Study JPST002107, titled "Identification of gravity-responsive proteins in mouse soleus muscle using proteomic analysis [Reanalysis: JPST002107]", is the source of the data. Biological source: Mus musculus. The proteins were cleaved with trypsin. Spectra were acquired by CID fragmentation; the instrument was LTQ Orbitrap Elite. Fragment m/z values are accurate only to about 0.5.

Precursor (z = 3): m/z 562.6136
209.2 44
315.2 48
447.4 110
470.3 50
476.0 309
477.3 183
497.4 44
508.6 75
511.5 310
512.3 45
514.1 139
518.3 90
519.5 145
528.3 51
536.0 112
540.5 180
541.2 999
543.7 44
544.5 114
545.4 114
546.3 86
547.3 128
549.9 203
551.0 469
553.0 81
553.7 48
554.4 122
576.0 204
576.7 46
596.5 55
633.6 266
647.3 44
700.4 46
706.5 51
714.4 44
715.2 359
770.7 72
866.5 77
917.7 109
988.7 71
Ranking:
#1 QEYDEAGPSIVH[Carbamidomethyl]RK (prob. 65%)
#2 QEYDEAGPSIVHRK[Carbamidomethyl] (prob. 5%)
Same sequence; the site is what is uncertain.
Fragment assignments, taking the likeliest candidate:
715.2	y12++
511.5	y9++
476.0	y8++
633.6	y11++
576.0	y10++
477.3	y12+++
514.1	b13+++ or y13-H2O+++
536.0	b4
447.4	y7++
518.3	b4-H2O
596.5	y4
647.3	b5-H2O
497.4	y3